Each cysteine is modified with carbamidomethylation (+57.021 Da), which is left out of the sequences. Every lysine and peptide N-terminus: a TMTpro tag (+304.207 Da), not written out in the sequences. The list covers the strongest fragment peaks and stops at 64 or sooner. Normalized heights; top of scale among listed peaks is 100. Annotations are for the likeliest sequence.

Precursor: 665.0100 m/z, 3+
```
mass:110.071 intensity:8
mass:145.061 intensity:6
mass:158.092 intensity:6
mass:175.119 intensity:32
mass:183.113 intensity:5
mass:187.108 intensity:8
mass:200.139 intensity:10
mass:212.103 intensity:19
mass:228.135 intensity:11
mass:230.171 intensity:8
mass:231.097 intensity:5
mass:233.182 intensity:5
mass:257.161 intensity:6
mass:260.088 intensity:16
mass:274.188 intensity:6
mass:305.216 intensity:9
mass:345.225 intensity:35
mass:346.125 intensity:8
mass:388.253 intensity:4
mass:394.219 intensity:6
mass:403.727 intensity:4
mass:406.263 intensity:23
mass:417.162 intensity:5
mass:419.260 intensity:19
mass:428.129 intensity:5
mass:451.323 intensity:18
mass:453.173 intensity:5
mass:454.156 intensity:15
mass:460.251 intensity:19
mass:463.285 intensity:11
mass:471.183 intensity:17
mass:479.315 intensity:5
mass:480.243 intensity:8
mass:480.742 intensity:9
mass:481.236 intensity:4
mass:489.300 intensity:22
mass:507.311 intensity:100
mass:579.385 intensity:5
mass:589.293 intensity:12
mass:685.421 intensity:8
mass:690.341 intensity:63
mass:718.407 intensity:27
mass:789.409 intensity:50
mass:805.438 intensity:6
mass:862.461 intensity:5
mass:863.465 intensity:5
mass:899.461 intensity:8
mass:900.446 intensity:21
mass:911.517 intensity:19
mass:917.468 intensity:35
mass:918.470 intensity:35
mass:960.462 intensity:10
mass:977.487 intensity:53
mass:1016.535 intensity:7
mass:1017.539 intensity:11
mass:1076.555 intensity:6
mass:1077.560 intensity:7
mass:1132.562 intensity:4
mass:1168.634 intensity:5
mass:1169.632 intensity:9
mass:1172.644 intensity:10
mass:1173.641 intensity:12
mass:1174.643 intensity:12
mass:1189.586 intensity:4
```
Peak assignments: y1 +R = 175.119 | y2 +V = 274.188 | y3 +A = 345.225 | y4 +D = 460.251 | y5 +E = 589.293 | y6 +T = 690.341 | y7 +V = 789.409 | y8 +Q = 917.468 | y9 +V = 1016.535 | b1 +T = 406.263 | b2 +T = 507.311 | b4 +PN = 718.407 | b5 +S = 805.438 | b6 +G = 862.461 | b7 +D = 977.487 | b8 +V = 1076.555 | y1-NH3 = 158.092 | y2-NH3 = 257.161 | y8-H2O = 899.461 | y8-NH3 = 900.446 | b2-H2O = 489.300 | b7-NH3 = 960.462 | a2 = 479.315 | int SG = 145.061 | int VQ-CO = 200.139 | int PN = 212.103 | int VQ = 228.135 | int TE = 231.097 | int SGD = 260.088 | int TED = 346.125 | int TEDA = 417.162 | int PNSGD = 471.183 | cleaved tag = 305.216 | b6+i = 863.465 | y8+i = 918.470 | b8+i = 1077.560
Suggested sequence: TTPNSGDVQVTEDAVR
Certainty: 0.99
Other possibilities: none close
Monoisotopic mass: 1992.0085 Da
Intensity explained: 75%
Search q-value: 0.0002
Species: Homo sapiens
Measured neutral mass: 1992.008 Da
Order taken from the database: P3-N4

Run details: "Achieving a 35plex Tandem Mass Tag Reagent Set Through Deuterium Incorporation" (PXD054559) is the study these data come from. Sample organism: Homo sapiens. Recorded for this sample: material: cells. Enzyme: trypsin. Fragmented using HCD.